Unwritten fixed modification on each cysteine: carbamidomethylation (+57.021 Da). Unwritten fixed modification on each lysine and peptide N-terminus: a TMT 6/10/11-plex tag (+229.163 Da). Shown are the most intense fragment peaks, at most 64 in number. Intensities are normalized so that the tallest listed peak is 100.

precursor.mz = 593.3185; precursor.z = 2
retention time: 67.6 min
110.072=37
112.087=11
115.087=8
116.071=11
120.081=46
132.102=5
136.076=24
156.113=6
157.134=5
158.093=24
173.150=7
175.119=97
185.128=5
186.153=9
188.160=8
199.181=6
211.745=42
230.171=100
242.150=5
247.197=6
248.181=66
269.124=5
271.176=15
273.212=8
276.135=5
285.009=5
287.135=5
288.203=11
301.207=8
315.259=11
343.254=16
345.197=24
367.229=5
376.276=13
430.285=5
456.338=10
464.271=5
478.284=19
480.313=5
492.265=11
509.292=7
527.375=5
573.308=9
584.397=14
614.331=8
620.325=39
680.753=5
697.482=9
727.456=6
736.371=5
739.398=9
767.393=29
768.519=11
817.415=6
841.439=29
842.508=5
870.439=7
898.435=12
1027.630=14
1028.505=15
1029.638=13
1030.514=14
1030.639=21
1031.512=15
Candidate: DFQFMLR
Match probability: 0.99
PTMs: only the fixed ones | Calculated mass: 1184.6215 Da | Mass error: +0.8 ppm | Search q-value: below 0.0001 | Observed mass: 1184.622 Da
Assigned peaks:
175.119: y(1)
288.203: y(2)
841.439: y(6)
345.197: b(1)
492.265: b(2)
620.325: b(3)
767.393: b(4)
898.435: b(5)
158.093: y(1)-NH3
271.176: y(2)-NH3
464.271: a(2)
739.398: a(4)
870.439: a(5)
112.087: immonium R-NH3
120.081: immonium F
230.171: intact tag
Probable second peptide in the scan: LIQLALER (2+, m/z 592.88): b(2) 456.338, b(3) 584.397, b(4) 697.482, b(5) 768.519, y(7) 842.508

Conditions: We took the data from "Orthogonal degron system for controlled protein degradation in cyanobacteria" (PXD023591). Organism of origin: Synechococcus elongatus PCC 7942 = FACHB-805. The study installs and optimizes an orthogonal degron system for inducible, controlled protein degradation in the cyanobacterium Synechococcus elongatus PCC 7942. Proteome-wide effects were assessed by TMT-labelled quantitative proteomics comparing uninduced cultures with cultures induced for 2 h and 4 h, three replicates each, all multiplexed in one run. Conditions of this sample: strain: PCC 7942; method: TMT labelling, nanoLC-MS/MS Q Exactive HF-X, HCD DDA; mixed conditions: uninduced, 2 h induced, 4 h induced degron system (3 replicates each). Protease for the digest: trypsin.